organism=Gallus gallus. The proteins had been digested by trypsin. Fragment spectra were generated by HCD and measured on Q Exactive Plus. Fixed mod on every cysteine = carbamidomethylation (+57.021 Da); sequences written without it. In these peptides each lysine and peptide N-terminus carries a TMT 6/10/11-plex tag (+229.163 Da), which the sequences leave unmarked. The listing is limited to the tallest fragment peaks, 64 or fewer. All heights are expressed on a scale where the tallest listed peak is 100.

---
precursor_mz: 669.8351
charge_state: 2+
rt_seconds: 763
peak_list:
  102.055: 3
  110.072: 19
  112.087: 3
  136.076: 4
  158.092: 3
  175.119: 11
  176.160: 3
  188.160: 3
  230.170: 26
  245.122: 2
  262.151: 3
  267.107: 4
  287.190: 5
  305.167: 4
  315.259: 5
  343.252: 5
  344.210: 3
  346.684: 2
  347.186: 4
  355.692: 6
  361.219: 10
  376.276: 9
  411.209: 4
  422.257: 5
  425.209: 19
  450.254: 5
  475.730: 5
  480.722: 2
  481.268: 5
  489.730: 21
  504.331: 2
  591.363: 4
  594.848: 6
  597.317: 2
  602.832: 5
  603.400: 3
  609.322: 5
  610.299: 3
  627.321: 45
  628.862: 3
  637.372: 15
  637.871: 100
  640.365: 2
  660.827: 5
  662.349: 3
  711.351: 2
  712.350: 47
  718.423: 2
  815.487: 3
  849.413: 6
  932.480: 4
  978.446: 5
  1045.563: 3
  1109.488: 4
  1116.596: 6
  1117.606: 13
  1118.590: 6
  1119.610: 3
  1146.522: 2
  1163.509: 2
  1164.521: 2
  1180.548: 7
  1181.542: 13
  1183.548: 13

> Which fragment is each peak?
102.055 (Imm-E), 110.072 (Imm-H), 112.087 (Imm-R-NH3), 136.076 (Imm-Y), 158.092 (y1-NH3+), 175.119 (y1+), 230.170 (tag ion), 245.122 (y2-NH3+), 262.151 (y2+), 267.107 (int. HE), 287.190 (b1+), 361.219 (y3+), 422.257 (a2+), 425.209 (b5++), 450.254 (b2+), 480.722 (b6-H2O++), 489.730 (b6++), 597.317 (b3+), 610.299 (y5-NH3+), 627.321 (y5+), 660.827 (precursor-H2O++), 712.350 (b4+), 849.413 (b5+), 978.446 (b6+)

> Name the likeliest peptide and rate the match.
GYFDHEVSR (firm, 99%)

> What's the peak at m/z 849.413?
That's b5+ at m/z 849.413, in other words the first 5 residues (GYFDH), charge 1+.

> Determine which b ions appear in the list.
b1, b2, b3, b4, b5 and b6.

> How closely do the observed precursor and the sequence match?
The expected m/z is 669.8356, making the error -0.8 ppm.